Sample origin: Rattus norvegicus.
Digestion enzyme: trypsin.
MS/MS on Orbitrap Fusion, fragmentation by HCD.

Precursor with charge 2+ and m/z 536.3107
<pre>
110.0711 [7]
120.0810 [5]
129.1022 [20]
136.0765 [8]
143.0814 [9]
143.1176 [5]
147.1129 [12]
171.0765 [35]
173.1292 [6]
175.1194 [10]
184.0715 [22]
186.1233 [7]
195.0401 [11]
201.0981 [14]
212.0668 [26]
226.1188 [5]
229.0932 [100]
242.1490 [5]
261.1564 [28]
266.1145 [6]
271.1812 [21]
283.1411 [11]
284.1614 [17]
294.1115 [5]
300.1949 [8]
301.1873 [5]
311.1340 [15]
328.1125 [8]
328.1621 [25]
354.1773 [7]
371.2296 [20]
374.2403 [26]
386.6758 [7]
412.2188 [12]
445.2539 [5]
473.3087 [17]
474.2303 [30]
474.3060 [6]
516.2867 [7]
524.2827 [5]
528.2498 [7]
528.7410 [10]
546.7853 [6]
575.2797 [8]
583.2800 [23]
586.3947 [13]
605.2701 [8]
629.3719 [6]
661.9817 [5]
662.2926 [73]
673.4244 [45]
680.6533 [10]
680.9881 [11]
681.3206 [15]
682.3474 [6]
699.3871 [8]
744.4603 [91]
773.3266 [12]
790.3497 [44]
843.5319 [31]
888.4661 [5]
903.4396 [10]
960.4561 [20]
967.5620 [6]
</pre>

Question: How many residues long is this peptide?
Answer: The peptide has 10 residues.

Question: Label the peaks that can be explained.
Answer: 147.1129 [y1], 261.1564 [y2], 374.2403 [y3], 473.3087 [y4], 586.3947 [y5], 673.4244 [y6], 744.4603 [y7], 843.5319 [y8], 229.0932 [b2], 328.1621 [b3], 129.1022 [y1-H2O], 212.0668 [b2-NH3], 311.1340 [b3-NH3], 201.0981 [a2], 300.1949 [internal SLV], 371.2296 [internal VASL]

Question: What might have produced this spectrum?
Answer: NNVASLVINK [confident]

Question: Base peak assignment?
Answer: m/z 229.0932 is identified as b2, representing the first 2 residues (NN), charge 1+.